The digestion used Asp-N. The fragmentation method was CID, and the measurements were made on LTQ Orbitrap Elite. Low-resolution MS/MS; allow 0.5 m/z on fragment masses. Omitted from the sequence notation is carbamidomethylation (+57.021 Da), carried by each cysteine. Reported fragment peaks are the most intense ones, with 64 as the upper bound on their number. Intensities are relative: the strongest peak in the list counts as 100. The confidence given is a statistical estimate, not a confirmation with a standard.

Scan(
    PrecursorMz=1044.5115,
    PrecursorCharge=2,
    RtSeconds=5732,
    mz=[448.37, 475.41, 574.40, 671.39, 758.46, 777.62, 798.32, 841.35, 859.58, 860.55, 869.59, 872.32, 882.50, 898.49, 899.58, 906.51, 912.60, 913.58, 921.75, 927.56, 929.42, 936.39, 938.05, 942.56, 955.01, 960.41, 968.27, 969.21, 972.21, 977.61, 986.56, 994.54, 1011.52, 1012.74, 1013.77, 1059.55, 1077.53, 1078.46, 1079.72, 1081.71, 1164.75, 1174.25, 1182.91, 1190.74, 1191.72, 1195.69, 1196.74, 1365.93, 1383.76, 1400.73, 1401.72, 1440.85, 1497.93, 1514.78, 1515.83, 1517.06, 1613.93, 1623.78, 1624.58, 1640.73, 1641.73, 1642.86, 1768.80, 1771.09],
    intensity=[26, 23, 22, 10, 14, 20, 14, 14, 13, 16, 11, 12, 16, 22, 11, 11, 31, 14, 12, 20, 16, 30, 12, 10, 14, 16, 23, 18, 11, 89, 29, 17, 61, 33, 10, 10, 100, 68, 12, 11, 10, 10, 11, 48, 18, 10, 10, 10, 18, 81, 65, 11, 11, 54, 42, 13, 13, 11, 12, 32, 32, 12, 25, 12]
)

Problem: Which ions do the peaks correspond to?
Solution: 1077.53: y10 | 1400.73: y13 | 1078.46: y10 iso1 | 1401.72: y13 iso1 | 1011.52: b9 | 1514.78: y14 | 1190.74: y11 | 1515.83: y14 iso1 | 1640.73: b15 | 1641.73: b15 iso1 | 448.37: y4 | 1768.80: b16 | 475.41: b4 | 574.40: b5 | 898.49: b8 | 777.62: y7 | 1383.76: y13-NH3 | 1191.72: y11 iso1 | 994.54: b9-NH3 | 1613.93: y15 | 872.32: y16^2+ | 1624.58: b15-NH3 iso1 | 906.51: y8 | 1623.78: b15-NH3 | 1440.85: b13 | 899.58: b8 iso1 | 1059.55: y10-H2O | 671.39: b6-NH3 | 1164.75: b11-H2O

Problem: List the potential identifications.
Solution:
1. DVMEVNPLLGNEEEAKTTV	99%